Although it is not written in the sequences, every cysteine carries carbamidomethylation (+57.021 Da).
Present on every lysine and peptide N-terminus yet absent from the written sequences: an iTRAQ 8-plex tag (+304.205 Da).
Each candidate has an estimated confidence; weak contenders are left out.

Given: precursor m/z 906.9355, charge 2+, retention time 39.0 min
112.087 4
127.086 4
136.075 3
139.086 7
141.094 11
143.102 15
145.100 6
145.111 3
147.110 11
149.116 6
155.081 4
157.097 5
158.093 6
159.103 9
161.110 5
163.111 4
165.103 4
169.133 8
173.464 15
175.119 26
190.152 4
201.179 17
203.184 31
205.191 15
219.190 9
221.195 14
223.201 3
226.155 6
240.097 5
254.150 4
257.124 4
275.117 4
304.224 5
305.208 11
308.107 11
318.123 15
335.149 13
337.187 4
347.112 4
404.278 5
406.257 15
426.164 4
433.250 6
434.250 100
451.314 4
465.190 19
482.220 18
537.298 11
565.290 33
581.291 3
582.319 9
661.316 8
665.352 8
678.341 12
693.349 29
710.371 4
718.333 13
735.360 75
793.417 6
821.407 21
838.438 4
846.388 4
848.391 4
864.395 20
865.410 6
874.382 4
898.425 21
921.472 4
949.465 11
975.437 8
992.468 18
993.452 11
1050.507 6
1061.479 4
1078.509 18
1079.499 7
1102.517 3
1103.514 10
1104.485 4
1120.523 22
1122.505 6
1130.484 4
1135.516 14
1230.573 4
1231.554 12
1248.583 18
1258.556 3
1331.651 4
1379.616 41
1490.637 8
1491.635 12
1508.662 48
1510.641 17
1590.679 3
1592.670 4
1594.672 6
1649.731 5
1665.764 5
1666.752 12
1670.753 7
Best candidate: EMQQQEGPVFCR
Estimated confidence: 99%
Modified residues: only the fixed ones
Elemental formula: C69[13C]7H121N22[15N]O24S2
Precursor error: -2.0 ppm
Share of listed intensity explained: 60%
Bonds covered: 11 of 11
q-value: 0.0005
Observed mass: 1811.856 Da
Order taken from the database: none
Marked peaks: b1 at 434.250; y6 at 735.360; y11 at 1379.616; b2 at 565.290; b3 at 693.349; y1 at 175.119; y9 at 1120.523; prec-NH3²⁺ at 898.425; b4 at 821.407; y7 at 864.395; y3-NH3 at 465.190; y10 at 1248.583; y8 at 992.468; b6 at 1078.509; y3 at 482.220; y2-NH3 at 318.123; a1 at 406.257; b7 at 1135.516; y2 at 335.149; y6-NH3 at 718.333; y5 at 678.341; y10-NH3 at 1231.554; a2 at 537.298; b5 at 949.465; internal FC at 308.107; y9-NH3 at 1103.514; a3 at 665.352; y5-NH3 at 661.316; y8-NH3 at 975.437; y1-NH3 at 158.093; a4 at 793.417; a5 at 921.472; b6-NH3 at 1061.479; internal GPV at 254.150; b9 at 1331.651; internal GP-CO at 127.086; internal GP at 155.081; y7-H2O at 846.388; y10-H2O at 1230.573; internal QQ at 257.124; Imm-R-NH3 at 112.087; y4 at 581.291; y9-H2O at 1102.517

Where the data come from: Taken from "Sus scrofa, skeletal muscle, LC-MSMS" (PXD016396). Sample organism: Sus scrofa domesticus. Conditions of this sample: run type: fraction series; strain: Duroc x Landrace x Large White crossbred; material: longissimus dorsi skeletal muscle; multiplexed diets: control (1.31% lysine), lysine deficiency (0.83% lysine), lysine rescue, pooled reference; fraction: 10. For digestion, trypsin was used. Precursors were fragmented using HCD; instrument: Orbitrap Fusion.